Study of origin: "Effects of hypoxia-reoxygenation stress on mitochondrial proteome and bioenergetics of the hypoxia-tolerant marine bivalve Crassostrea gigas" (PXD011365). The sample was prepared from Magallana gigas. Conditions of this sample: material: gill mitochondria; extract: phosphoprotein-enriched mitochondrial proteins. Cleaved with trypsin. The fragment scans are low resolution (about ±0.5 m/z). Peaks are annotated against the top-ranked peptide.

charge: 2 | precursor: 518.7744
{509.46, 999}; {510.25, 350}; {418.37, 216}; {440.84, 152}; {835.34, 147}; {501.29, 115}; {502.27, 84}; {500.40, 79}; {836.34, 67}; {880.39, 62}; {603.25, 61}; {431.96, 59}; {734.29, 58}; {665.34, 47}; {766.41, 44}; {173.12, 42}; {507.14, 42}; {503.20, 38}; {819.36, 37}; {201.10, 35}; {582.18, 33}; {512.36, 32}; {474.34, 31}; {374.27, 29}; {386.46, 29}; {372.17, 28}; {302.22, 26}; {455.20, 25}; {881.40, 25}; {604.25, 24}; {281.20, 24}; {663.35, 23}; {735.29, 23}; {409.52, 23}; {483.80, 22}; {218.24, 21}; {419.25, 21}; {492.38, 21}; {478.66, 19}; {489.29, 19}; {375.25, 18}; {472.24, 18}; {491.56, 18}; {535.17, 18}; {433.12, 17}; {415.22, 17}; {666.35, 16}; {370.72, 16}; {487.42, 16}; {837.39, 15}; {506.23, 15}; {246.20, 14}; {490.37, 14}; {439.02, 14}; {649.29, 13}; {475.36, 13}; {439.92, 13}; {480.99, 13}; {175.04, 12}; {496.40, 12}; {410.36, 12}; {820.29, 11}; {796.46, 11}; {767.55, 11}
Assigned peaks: 218.24 (y2) | 374.27 (y4) | 502.27 (y5) | 665.34 (y6) | 766.41 (y7) | 880.39 (y8) | 440.84 (y8++) | 372.17 (b4) | 663.35 (b6) | 819.36 (b8) | 201.10 (y2-NH3) | 509.46 (parent-H2O++) | 503.20 (y5 13C) | 666.35 (y6 13C) | 767.55 (y7 13C) | 820.29 (b8 13C) | 881.40 (y8 13C)
First choice: GVNTYQGVAK, probability 99%
Mods: none; Formula: C45H73N13O15; Precursor mass error: -0.6 ppm; Backbone bonds with an ion: 6 of 9; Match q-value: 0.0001; Precursor neutral mass: 1035.534 Da; Order not fixed by the main ion series: G1-V2, G7-V8, A9-K10